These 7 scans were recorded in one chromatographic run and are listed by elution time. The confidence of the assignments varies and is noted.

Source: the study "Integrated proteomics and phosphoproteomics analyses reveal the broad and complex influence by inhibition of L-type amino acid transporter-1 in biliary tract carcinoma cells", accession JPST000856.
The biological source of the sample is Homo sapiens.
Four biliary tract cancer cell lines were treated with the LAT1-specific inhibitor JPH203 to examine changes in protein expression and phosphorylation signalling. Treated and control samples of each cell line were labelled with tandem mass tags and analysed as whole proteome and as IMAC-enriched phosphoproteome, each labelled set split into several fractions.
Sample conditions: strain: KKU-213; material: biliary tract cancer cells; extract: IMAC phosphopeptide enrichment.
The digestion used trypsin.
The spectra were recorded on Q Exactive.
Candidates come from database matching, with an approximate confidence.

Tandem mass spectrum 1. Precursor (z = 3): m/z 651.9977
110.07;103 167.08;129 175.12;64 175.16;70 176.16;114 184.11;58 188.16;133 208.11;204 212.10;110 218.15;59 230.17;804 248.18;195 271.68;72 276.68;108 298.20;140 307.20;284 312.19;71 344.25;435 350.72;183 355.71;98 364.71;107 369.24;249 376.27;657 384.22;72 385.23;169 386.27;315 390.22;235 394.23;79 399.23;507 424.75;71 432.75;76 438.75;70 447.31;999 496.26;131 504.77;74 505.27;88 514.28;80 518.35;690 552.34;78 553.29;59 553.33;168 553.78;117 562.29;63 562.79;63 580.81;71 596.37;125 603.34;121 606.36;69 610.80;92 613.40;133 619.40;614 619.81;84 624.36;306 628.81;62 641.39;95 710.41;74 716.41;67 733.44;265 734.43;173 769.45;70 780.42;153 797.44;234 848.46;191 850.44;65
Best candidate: (+229.16)-RPSASS(+79.97)PNNNTAAK(+229.16) via the M+1 peak (prob. 90%)
Neutral mass: 1952.971 Da (M+1 peak)
Annotation: 184.11 int PN-CO, 212.10 int PN, 230.17 cleaved tag, 276.68 b3-H2O++, 312.19 b4-H2O++, 355.71 b5-H2O++, 364.71 b5++, 376.27 y1, 386.27 b1, 399.23 b6-H3PO4++, 447.31 y2, 504.77 b8-H3PO4++, 518.35 y3, 552.34 b3-H2O, 553.33 b3-NH3, 613.40 a4, 619.40 y4, 624.36 b4-NH3, 641.39 b4, 710.41 b5-H2O, 716.41 y5-NH3, 733.44 y5, 797.44 b6-H3PO4

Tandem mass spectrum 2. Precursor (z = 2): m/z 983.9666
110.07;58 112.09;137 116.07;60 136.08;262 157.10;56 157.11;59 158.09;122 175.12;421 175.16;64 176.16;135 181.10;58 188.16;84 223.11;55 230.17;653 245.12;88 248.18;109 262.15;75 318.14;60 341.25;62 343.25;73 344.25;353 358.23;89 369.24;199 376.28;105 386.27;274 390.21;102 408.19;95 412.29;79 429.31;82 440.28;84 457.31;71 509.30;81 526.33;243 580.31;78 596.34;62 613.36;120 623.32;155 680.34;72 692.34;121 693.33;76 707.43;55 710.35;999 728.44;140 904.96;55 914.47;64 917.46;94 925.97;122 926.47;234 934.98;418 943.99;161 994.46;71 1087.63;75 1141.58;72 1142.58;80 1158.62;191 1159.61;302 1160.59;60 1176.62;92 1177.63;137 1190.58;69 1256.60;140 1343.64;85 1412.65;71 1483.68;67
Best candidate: (+229.16)-RAS(+79.97)SPGYIDSPTYSR via the M+1 peak (prob. 75%); or (+229.16)-RASS(+79.97)PGYIDSPTYSR via the M+1 peak (prob. 20%)
Source protein: Actin-binding LIM protein 3 (ABLIM3, O94929)
Neutral mass: 1965.919 Da (M+1 peak)
Annotation, assuming the first: 112.09 Imm-R-NH3, 136.08 Imm-Y, 157.11 y1-H2O, 158.09 y1-NH3, 175.12 y1, 230.17 cleaved tag, 245.12 y2-NH3, 262.15 y2, 318.14 int PGY, 386.27 b1, 408.19 y3-NH3, 429.31 a2, 440.28 b2-NH3, 457.31 b2, 526.33 b3-H3PO4, 613.36 b4-H3PO4, 623.32 y5, 692.34 y6-H2O, 693.33 b4-H2O, 710.35 y6, 1158.62 b9-H3PO4, 1256.60 b9, 1343.64 b10

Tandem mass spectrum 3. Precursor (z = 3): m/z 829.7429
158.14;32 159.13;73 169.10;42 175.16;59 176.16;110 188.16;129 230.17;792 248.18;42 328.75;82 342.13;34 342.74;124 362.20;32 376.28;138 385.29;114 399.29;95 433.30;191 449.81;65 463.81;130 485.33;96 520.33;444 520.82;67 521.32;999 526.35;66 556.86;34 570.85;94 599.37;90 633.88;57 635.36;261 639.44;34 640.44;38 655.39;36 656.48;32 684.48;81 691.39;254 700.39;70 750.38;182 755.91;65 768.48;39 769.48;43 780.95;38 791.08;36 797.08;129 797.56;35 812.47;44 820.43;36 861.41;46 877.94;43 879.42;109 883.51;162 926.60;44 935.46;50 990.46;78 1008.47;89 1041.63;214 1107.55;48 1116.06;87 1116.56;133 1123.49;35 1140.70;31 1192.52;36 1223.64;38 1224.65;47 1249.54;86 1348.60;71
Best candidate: (+229.16)-PK(+229.16)IEDVGS(+79.97)DEEDDSGK(+229.16) (prob. 99%)
Precursor error: +1.4 ppm
Neutral mass: 2486.207 Da
Annotation: 230.17 cleaved tag, 342.74 b2++, 376.28 y1, 399.29 b3++, 433.30 y2, 463.81 b4++, 520.33 y3, 521.32 b5++, 570.85 b6++, 599.37 b7++, 633.88 b8-H3PO4++, 635.36 y4, 656.48 a2, 684.48 b2, 691.39 b9-H3PO4++, 750.38 y5, 755.91 b10-H3PO4++, 797.08 prec-H3PO4+++, 797.56 b3, 820.43 b11-H3PO4++, 861.41 y6-H2O, 877.94 b12-H3PO4++, 879.42 y6, 926.60 b4, 935.46 b13-H3PO4++, 990.46 y7-H2O, 1008.47 y7, 1041.63 b5, 1123.49 y8, 1140.70 b6, 1192.52 y9-H3PO4, 1249.54 y10-H3PO4, 1348.60 y11-H3PO4

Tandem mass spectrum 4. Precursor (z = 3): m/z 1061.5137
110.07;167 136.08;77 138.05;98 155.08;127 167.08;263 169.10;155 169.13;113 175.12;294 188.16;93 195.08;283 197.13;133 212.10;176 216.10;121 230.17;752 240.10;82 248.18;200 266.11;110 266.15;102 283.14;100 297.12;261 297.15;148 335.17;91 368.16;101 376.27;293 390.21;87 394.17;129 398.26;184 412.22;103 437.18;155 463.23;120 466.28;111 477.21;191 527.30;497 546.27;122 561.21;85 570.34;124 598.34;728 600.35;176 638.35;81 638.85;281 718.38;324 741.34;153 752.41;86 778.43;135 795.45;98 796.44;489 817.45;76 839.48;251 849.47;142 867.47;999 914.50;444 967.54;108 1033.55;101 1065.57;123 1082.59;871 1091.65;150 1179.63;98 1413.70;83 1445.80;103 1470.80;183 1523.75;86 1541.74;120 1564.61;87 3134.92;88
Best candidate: (+229.16)-PAEAPTAPS(+79.97)PAQTLENSEPAPVSQLQSR (prob. 85%)
Precursor error: -9.5 ppm
Source protein: Septin-9 (SEPTIN9, Q9UHD8)
Neutral mass: 3181.519 Da
Annotation: 169.10 int AP, 169.13 int PV-CO, 175.12 y1, 197.13 int PV, 216.10 int SQ, 230.17 cleaved tag, 266.15 int PAP, 297.15 int PAQ, 390.21 y3, 398.26 b2, 412.22 int PVSQ, 527.30 b3, 561.21 int PS(+79.97)PAQ, 570.34 a4, 598.34 b4, 718.38 y6, 778.43 b6-H2O, 796.44 b6, 817.45 y7, 839.48 a7, 849.47 b7-H2O, 867.47 b7, 914.50 y8, 967.54 y9-H2O, 1033.55 b9-H3PO4, 1065.57 y10-NH3, 1082.59 y10, 1523.75 y14-H2O, 1541.74 y14

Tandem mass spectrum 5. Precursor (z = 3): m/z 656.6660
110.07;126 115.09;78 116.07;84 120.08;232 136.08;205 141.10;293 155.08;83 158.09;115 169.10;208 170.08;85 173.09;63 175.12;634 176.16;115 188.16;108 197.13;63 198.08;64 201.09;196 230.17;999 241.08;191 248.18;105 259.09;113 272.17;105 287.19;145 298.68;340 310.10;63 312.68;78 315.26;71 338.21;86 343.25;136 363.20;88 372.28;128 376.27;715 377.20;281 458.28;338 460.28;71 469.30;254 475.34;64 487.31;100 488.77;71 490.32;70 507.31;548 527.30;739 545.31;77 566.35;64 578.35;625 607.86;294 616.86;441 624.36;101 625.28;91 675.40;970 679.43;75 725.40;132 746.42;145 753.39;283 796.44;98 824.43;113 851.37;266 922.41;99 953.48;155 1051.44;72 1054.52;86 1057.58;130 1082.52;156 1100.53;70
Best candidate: (+229.16)-LDS(+79.97)PEAEELPAMK(+229.16) (prob. 99%)
Precursor error: +1.7 ppm
Source protein: Transcription initiation factor TFIID subunit 3 (TAF3, Q5VWG9)
Neutral mass: 1966.976 Da
Annotation: 141.10 int PA-CO, 169.10 int PA, 173.09 int EA-CO, 201.09 int EA, 230.17 cleaved tag, 241.08 int EE-H2O, 259.09 int EE, 315.26 a1, 338.21 y4++, 343.25 b1, 376.27 y1, 458.28 b2, 507.31 y2, 527.30 b3-H3PO4, 578.35 y3, 624.36 b4-H3PO4, 625.28 b3, 675.40 y4, 753.39 b5-H3PO4, 824.43 b6-H3PO4, 851.37 b5, 922.41 b6, 953.48 b7-H3PO4, 1051.44 b7, 1082.52 b8-H3PO4

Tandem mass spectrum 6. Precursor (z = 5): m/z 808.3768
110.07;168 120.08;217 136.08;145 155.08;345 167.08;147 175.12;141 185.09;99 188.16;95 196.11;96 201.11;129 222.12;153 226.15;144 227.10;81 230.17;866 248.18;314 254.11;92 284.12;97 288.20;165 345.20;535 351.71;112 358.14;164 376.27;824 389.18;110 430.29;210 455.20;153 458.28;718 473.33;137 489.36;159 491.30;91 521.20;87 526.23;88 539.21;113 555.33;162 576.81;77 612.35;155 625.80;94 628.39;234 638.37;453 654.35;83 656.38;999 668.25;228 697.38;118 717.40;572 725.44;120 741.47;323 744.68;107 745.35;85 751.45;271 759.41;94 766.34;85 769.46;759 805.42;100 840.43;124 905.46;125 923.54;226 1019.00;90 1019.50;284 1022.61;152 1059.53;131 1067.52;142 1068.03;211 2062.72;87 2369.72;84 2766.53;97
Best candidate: (+229.16)-DLPTIPGVTS(+79.97)PSSDEPPMEASQSHLRNS(+79.97)PEDK(+229.16) via the M+1 peak (prob. 50%); or (+229.16)-DLPTIPGVTS(+79.97)PSSDEPPMEASQS(+79.97)HLRNSPEDK(+229.16) via the M+1 peak (prob. 10%); or (+229.16)-DLPTIPGVTSPSS(+79.97)DEPPMEASQSHLRNS(+79.97)PEDK(+229.16) via the M+1 peak (prob. 10%); or (+229.16)-DLPTIPGVTSPS(+79.97)SDEPPMEASQSHLRNS(+79.97)PEDK(+229.16) via the M+1 peak (prob. 10%)
Neutral mass: 4036.848 Da (M+1 peak)
Annotation, assuming the first: 110.07 Imm-H, 155.08 int PG, 167.08 int PS-H2O, 185.09 int PS, 227.10 int EP, 230.17 cleaved tag, 345.20 b1, 358.14 int PME, 376.27 y1, 430.29 a2, 455.20 int EPPM, 458.28 b2, 491.30 y2, 526.23 int PPMEA, 555.33 b3, 625.80 y8-NH3++, 628.39 a4, 638.37 b4-H2O, 656.38 b4, 697.38 y10-H3PO4++, 717.40 y4, 741.47 a5, 744.68 y17+++, 751.45 b5-H2O, 769.46 b5, 840.43 y13-H3PO4++, 923.54 b7, 1019.00 y16-H3PO4++, 1019.50 y16-H3PO4++ isotope, 1022.61 b8, 1067.52 y17-H3PO4++, 1068.03 y17-H3PO4++ isotope

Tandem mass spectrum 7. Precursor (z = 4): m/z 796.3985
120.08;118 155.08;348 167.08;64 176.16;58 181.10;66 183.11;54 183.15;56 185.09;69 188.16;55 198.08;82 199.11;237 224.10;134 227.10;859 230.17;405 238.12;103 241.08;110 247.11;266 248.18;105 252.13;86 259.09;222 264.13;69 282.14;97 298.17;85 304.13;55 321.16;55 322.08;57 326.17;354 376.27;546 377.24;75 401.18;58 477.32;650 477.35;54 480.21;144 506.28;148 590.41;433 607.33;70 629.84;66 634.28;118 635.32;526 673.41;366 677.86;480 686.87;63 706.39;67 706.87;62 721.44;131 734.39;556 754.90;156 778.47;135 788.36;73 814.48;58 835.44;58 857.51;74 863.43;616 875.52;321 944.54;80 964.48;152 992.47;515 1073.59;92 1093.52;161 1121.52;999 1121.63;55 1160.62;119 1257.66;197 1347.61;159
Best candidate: (+229.16)-FEEVEEEPEVIP(+15.99)GPPS(+79.97)ESPGMLTK(+229.16) via the M+1 peak (prob. 95%)
Source protein: U4/U6 small nuclear ribonucleoprotein Prp3 (PRPF3, O43395)
Neutral mass: 3181.565 Da (M+1 peak)
Annotation: 120.08 Imm-F, 155.08 int GP, 167.08 int SP-H2O, 185.09 int SP, 199.11 int EP-CO, 227.10 int EP, 230.17 cleaved tag, 241.08 int EE-H2O, 252.13 int GPP, 259.09 int EE, 326.17 int PEV, 376.27 y1, 377.24 b1, 477.32 y2, 506.28 b2, 590.41 y3, 607.33 a3, 635.32 b3, 677.86 y11-H3PO4++, 706.39 a4, 721.44 y4, 734.39 b4, 778.47 y5, 835.44 a5, 857.51 y6-H2O, 863.43 b5, 875.52 y6, 944.54 y7-H2O, 964.48 a6, 992.47 b6, 1073.59 y8-H2O, 1093.52 a7, 1121.52 b7, 1160.62 y9-H3PO4, 1257.66 y10-H3PO4, 1347.61 b9